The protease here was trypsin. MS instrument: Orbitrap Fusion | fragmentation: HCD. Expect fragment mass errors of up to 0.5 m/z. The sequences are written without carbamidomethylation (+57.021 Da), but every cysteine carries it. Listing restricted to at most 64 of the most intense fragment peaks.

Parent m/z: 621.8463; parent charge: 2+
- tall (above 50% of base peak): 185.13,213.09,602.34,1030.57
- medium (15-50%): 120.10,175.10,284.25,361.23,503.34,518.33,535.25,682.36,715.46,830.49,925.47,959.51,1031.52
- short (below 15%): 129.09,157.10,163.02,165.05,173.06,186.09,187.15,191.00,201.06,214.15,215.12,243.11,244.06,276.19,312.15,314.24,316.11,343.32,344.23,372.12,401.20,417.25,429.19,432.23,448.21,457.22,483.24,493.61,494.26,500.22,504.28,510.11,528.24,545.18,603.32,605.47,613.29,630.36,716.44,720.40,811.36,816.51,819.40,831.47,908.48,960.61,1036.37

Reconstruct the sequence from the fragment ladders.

For the precursor at m/z 621.8463 in charge state 2+, the neutral mass is 1241.678 Da.

y ions in order from the C-terminus, measured from water plus a proton (19.018):
y1 175.10: +156.08 = R
y2 361.23: +186.13 = W
y3 432.23: +71.00 = A
y4 503.34: +71.11 = A
y5 602.34: +99.00 = V
y6 715.46: +113.12 = L/I
y7 830.49: +115.03 = D
y8 959.51: +129.02 = E
y9 1030.57: +71.06 = A
What is left from the last y ion to MH+: 212.12 = possibly D + P, or L/I + V

b series, N-terminal end first, starting from the mass of a proton (1.007):
b2 213.09: +212.08 = possibly D + P, or L/I + V
b3 284.25: +71.16 = A
b5 528.24: +243.99 = possibly D + E, or F + P, or L/I + M, or M(+15.99) + P
b(n) 811.36: +283.12 = possibly P + W
Difference between MH+ less water and the last b ion: 413.31 = a stretch of undetermined residues

Together the steps give [212.08]AEDLVAAWR, with each open stretch written as its mass. Mass does not tell L from I, so L stands for either.

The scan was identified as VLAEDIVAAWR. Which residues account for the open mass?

The gap of 212.08 is VL, calculated 212.152.
Whole peptide: calculated 1241.677 Da, measured 1241.678.

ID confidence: 99%
Labelled peaks:
185.13,a2
1030.57,y9
213.09,b2
602.34,y5
830.49,y7
503.34,y4
959.51,y8
715.46,y6
361.23,y2
284.25,b3
175.10,y1
1031.52,y9 isotope
432.23,y3
528.24,b5
716.44,y6 isotope
811.36,b8
603.32,y5 isotope
831.47,y7 isotope
960.61,y8 isotope
344.23,y2-17
504.28,y4 isotope
157.10,y1-18